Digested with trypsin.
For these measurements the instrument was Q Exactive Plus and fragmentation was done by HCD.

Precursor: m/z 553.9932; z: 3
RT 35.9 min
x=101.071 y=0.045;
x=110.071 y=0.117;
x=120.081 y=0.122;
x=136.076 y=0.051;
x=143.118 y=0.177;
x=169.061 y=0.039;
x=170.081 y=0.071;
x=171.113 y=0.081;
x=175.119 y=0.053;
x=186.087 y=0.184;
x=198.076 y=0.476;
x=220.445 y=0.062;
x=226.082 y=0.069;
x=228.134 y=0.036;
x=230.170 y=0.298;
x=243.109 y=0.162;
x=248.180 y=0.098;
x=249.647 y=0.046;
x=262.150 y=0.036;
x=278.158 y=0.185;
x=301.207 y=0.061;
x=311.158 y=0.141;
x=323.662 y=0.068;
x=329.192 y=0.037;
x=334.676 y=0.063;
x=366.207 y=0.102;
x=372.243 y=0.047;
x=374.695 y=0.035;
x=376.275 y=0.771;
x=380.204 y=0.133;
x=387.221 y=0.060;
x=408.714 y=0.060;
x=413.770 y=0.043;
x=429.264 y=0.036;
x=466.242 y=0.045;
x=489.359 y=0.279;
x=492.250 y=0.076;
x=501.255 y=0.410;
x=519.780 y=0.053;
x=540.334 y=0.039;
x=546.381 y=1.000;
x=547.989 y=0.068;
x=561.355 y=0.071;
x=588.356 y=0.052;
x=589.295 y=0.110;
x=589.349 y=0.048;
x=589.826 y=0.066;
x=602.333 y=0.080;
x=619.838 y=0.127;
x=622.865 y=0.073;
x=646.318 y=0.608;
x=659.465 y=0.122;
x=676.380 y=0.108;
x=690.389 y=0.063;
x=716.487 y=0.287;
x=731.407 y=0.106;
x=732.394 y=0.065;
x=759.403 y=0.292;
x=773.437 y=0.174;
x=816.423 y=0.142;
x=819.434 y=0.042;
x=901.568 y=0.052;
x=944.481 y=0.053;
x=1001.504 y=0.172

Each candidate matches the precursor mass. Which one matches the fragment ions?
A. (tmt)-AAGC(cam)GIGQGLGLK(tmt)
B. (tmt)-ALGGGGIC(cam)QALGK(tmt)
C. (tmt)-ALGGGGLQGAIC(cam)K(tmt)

A fits best.

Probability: 99%
Fragment annotation:
| m/z | ion |
|---|---|
| 101.071 | Imm-Q |
| 143.118 | int(GI-CO) |
| 171.113 | int(GI) |
| 186.087 | int(GQ) |
| 228.134 | int(GIG) |
| 230.170 | tag ion |
| 243.109 | int(GQG) |
| 301.207 | b1+ |
| 372.243 | b2+ |
| 376.275 | y1+ |
| 429.264 | b3+ |
| 489.359 | y2+ |
| 546.381 | y3+ |
| 547.989 | p-H2O+++ |
| 589.295 | b4+ |
| 646.318 | b5+ |
| 659.465 | y4+ |
| 716.487 | y5+ |
| 731.407 | a6+ |
| 759.403 | b6+ |
| 816.423 | b7+ |
| 901.568 | y7+ |
| 944.481 | b8+ |
| 1001.504 | b9+ |